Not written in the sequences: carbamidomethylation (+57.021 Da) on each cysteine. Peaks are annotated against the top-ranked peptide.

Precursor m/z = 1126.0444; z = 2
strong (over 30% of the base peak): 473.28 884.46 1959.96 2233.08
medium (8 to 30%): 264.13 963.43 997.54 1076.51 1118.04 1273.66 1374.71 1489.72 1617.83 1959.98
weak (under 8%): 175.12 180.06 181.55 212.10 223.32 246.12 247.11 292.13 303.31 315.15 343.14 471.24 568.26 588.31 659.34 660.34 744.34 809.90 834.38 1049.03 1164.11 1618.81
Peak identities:
175.12 y1
473.28 y4
588.31 y5
659.34 y6
884.46 y8
997.54 y9
1273.66 y11
1374.71 y12
1489.72 y13
1617.83 y14
1959.96 y18
292.13 b2
744.34 b7-H2O
264.13 a2
212.10 int(PGG)
343.14 int(PGGM)
471.24 int(PGGMK)
Leading candidate: QYPGGMKDTFELPQADANIR
Estimated confidence: very high, 99%
Monoisotopic mass: 2250.0739 Da | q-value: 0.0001 | Organism: Nitrososphaera viennensis | Measured neutral mass: 2250.074 Da

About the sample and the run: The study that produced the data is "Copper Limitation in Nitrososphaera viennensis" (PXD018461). Sample organism: Nitrososphaera viennensis EN76. Biomass filtered, bead-beating lysis, TRIzol protein extraction, methanol/acetone wash, in-solution Lys-C/trypsin digestion, desalting; 0.5 µg peptides on EASY-Spray C18, label-free DDA HCD on Q Exactive Plus. The enzyme used for digestion was trypsin. Instrument used: Q Exactive Plus. Fragments with a clear isotope pattern were recalculated as singly charged ions.